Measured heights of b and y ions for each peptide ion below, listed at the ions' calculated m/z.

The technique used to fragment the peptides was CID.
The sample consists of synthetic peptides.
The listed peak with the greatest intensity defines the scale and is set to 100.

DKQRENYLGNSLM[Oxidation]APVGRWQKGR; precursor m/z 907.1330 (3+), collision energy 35
264.648	1	b4²⁺
329.169	3	b5²⁺
360.235	14	y3
372.188	16	b3
386.191	2	b6²⁺
444.252	15	y7²⁺
467.723	5	b7²⁺
488.294	21	y4
524.265	9	b8²⁺
528.289	31	b4
542.312	47	y9²⁺
552.775	7	b9²⁺
577.831	78	y10²⁺
609.797	9	b10²⁺
651.348	16	y11²⁺
653.313	26	b11²⁺
657.331	47	b5
674.373	68	y5
709.855	21	b12²⁺
751.406	45	y13²⁺
771.374	31	b6
783.372	36	b13²⁺
808.428	33	y14²⁺
830.474	21	y6
836.939	83	y15²⁺
867.417	30	b15²⁺
893.481	36	y16²⁺
934.438	51	b7
945.462	14	b17²⁺
975.012	41	y17²⁺
986.564	11	y8
1023.513	100	b18²⁺
1032.034	84	y18²⁺
1047.522	47	b8
1083.617	28	y9
1096.555	67	y19²⁺
1104.543	70	b9
1116.553	14	b19²⁺
1154.654	23	y10
1174.606	16	y20²⁺
1180.582	28	b20²⁺
1218.586	25	b10
1238.635	11	y21²⁺
1244.629	31	b21²⁺
1273.140	34	b22²⁺
1301.690	7	y11
1302.682	7	y22²⁺
1305.618	10	b11
1414.774	3	y12
1418.702	14	b12
1501.806	21	y13
1565.738	5	b13
1615.849	1	y14
1636.775	6	b14
1672.870	1	y15
1832.896	1	b16
1889.917	1	b17

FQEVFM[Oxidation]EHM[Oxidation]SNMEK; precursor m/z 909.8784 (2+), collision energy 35
276.134	5	b2
276.155	5	y2
405.177	9	b3
407.196	7	y3
504.245	9	b4
511.208	3	y8²⁺
521.239	4	y4
532.729	1	b8²⁺
606.247	2	b9²⁺
608.271	9	y5
651.314	3	b5
658.259	15	y10²⁺
707.794	5	y11²⁺
755.306	12	y6
772.304	15	b12²⁺
772.315	15	y12²⁺
798.349	3	b6
836.826	9	b13²⁺
892.365	100	y7
927.392	1	b7
1021.408	5	y8
1064.451	6	b8
1168.443	9	y9
1211.486	3	b9
1298.518	4	b10
1315.512	16	y10
1412.561	2	b11
1414.580	4	y11
1543.601	5	b12
1543.623	5	y12
1672.644	3	b13

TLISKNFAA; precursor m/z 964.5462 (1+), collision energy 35
328.223	5	b3
415.255	8	b4
422.203	1	y4
543.350	10	b5
550.298	9	y5
637.330	26	y6
657.393	35	b6
750.414	18	y7
804.461	70	b7
875.499	100	b8

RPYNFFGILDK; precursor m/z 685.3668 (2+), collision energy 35
254.161	5	b2
262.140	36	y2
273.168	1	y5²⁺
339.672	2	b5²⁺
375.224	37	y3
413.206	1	b6²⁺
417.224	3	b3
420.237	1	y7²⁺
441.716	7	b7²⁺
488.308	5	y4
498.259	10	b8²⁺
531.267	7	b4
545.329	17	y5
554.801	4	b9²⁺
607.316	3	y10²⁺
612.314	3	b10²⁺
678.336	13	b5
692.398	5	y6
825.404	32	b6
839.466	6	y7
882.426	54	b7
953.509	5	y8
995.510	100	b8
1108.594	78	b9
1116.572	6	y9
1213.625	15	y10
1223.621	78	b10